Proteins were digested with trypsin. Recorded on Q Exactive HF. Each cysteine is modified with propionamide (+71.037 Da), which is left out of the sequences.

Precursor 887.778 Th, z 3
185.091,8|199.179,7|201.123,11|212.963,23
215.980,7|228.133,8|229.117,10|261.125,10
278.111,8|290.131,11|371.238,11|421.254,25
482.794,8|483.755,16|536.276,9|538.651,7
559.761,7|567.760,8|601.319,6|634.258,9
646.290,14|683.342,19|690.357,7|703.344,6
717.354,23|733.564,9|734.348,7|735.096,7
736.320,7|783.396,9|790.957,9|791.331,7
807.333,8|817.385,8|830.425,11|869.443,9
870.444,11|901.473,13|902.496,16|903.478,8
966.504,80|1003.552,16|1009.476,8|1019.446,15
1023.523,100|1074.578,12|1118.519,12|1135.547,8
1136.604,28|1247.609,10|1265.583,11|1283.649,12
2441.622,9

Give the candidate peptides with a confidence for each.
1) WMSESGIIDVFLM[+15.9949]LGPSVFDVFR, probability 99%

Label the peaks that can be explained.
185.091 → PS internal
201.123 → ID-CO internal
229.117 → ID internal
261.125 → LM[+15.9949] internal
290.131 → a2
421.254 → y3
483.755 → y8²⁺
536.276 → y4
683.342 → y5
690.357 → y12-NH3²⁺
791.331 → b7
869.443 → y7
870.444 → y15-H2O²⁺
966.504 → y8
1019.446 → b9
1023.523 → y9
1118.519 → b10
1136.604 → y10
1265.583 → b11
1283.649 → y11